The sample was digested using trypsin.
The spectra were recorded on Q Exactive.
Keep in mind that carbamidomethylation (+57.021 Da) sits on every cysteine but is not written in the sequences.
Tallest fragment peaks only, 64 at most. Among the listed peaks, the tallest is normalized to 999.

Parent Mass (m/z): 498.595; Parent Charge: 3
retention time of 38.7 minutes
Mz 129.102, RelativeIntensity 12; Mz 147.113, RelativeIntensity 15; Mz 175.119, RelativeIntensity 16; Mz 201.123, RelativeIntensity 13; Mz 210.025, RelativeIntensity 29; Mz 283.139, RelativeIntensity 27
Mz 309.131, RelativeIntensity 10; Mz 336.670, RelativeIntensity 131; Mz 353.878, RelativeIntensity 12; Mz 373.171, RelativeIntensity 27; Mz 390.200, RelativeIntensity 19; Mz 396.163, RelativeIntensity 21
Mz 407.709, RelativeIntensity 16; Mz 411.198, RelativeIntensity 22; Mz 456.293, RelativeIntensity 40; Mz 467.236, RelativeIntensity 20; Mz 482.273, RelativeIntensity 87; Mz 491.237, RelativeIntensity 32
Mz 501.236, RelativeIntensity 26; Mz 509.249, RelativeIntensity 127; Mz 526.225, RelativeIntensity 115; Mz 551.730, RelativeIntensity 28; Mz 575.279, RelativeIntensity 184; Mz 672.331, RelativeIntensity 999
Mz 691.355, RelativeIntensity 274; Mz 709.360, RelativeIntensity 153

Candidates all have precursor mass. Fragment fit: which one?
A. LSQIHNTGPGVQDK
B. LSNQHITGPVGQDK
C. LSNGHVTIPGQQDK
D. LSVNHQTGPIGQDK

C, sequence LSNGHVTIPGQQDK.

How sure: secure
Identified fragments:
147.11,y1
390.20,y3
575.28,y5
672.33,y6
336.67,y6++
201.12,b2
509.25,b5
709.36,b7
129.10,y1-H2O
373.17,y3-NH3
501.24,y4-NH3
491.24,b5-H2O
691.36,b7-H2O
283.14,internal PGQ
309.13,internal NGH
396.16,internal SNGH
411.20,internal PGQQ
526.23,internal PGQQD